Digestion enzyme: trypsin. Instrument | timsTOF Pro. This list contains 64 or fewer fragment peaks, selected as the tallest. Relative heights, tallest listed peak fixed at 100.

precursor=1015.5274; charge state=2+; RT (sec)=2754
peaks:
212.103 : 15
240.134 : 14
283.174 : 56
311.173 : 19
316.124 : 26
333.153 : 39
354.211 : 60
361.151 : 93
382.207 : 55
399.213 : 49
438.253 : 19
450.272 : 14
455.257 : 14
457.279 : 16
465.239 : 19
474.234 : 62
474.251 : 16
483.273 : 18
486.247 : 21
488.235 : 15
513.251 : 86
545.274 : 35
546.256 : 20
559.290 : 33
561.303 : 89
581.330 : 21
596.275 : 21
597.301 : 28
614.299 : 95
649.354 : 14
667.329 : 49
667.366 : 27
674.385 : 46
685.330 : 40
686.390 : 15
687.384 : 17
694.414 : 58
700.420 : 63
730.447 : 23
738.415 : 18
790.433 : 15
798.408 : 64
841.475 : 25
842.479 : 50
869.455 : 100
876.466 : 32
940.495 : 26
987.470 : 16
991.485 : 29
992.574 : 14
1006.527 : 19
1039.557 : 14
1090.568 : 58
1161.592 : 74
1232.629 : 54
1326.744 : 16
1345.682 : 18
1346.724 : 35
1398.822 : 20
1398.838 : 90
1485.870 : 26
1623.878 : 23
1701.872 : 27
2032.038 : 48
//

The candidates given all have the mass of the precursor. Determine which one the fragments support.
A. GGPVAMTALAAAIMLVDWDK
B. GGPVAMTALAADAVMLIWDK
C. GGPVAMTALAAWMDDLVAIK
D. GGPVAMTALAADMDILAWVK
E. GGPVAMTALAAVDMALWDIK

Answer: E, GGPVAMTALAAVDMALWDIK.

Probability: 99%
Fragment assignments: b3 = 212.10 | a4 = 283.17 | b4 = 311.17 | a5 = 354.21 | b5 = 382.21 | b6 = 513.25 | y4 = 561.30 | b7-H2O = 596.28 | b7 = 614.30 | b8-H2O = 667.33 | y5 = 674.39 | b8 = 685.33 | b9 = 798.41 | b10 = 869.46 | y7 = 876.47 | b11 = 940.50 | y8 = 991.49 | precursor-H2O++ = 1006.53 | b12 = 1039.56 | y9 = 1090.57 | y10 = 1161.59 | y11 = 1232.63 | y16-H2O = 1701.87